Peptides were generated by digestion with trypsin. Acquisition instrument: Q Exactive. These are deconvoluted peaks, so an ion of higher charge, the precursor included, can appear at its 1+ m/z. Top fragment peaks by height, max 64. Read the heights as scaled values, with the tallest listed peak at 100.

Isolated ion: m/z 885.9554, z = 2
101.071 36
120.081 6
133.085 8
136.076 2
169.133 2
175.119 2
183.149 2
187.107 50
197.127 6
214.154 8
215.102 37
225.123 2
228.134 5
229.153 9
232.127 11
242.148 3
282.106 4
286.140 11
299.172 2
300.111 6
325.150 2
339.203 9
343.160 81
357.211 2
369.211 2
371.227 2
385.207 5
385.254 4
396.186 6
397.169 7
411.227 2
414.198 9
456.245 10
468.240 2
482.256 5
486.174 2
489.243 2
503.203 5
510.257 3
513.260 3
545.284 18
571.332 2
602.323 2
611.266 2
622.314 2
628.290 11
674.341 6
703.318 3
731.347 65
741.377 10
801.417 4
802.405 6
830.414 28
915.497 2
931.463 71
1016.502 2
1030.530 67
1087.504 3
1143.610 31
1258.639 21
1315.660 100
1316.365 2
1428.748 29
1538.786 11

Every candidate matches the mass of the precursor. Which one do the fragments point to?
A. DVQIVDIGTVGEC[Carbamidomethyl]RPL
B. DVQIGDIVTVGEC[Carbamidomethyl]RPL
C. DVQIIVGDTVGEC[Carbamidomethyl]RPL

B - DVQIGDIVTVGEC[Carbamidomethyl]RPL.

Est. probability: 99%
Peak annotations: Q immonium = 101.07 | a(2)+ = 187.11 | QI-CO internal = 214.15 | b(2)+ = 215.10 | VQ internal = 228.13 | y(2)+ = 229.15 | QI internal = 242.15 | IGD internal = 286.14 | QIG internal = 299.17 | b(3)-H2O+ = 325.15 | b(3)+ = 343.16 | VTVG internal = 357.21 | GDIV internal = 385.21 | y(3)+ = 385.25 | QIGD internal = 414.20 | b(4)+ = 456.25 | GEC[Carbamidomethyl]R internal = 503.20 | b(5)+ = 513.26 | y(4)+ = 545.28 | b(6)-NH3+ = 611.27 | b(6)+ = 628.29 | y(6)+ = 731.35 | b(7)+ = 741.38 | y(7)+ = 830.41 | y(8)+ = 931.46 | y(9)+ = 1030.53 | y(10)+ = 1143.61 | y(11)+ = 1258.64 | y(12)+ = 1315.66 | y(13)+ = 1428.75 | y(14)-H2O+ = 1538.79